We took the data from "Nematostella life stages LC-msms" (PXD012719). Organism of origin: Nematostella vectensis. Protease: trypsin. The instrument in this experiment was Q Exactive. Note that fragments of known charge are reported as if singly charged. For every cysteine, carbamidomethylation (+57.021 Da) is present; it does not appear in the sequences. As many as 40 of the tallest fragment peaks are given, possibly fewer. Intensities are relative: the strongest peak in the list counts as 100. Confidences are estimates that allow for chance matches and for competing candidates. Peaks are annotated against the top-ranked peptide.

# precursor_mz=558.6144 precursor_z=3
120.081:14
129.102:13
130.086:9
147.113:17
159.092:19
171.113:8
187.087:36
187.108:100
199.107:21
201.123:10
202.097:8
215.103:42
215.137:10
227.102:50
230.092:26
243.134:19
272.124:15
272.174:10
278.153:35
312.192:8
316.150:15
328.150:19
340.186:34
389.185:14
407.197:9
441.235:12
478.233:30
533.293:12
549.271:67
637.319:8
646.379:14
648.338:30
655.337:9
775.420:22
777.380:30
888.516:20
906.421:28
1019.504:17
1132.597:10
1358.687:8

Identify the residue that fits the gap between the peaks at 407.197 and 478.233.
Delta = 71.036; match: alanine (A) (residue mass 71.037).

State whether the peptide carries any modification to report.
No modifications to list.

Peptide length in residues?
Its length is 15 residues.

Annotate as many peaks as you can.
- y1+, 147.113
- y2+, 278.153
- y3+, 407.197
- y4+, 478.233
- y5+, 549.271
- y6+, 648.338
- y7+, 777.380
- y8+, 906.421
- y9+, 1019.504
- y10+, 1132.597
- y12+, 1358.687
- b2+, 215.103
- b3+, 316.150
- y1-H2O+, 129.102
- y1-NH3+, 130.086
- y3-H2O+, 389.185
- b6-H2O+, 637.319
- a2+, 187.108
- int VA, 171.113
- int TP, 199.107
- int VT, 201.123
- int EI-CO, 215.137
- int PE, 227.102
- int EI, 243.134
- int AAE, 272.124
- int TPE, 328.150
- int PEI, 340.186
- int TPEI, 441.235

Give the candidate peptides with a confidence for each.
DVTPEILEEVAAEMK
Chance of being right: 0.99

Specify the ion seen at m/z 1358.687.
The ion at m/z 1358.687 is y12+, corresponding to the last 12 residues (PEILEEVAAEMK), charge 1+.

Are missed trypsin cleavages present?
Missed cleavages: none.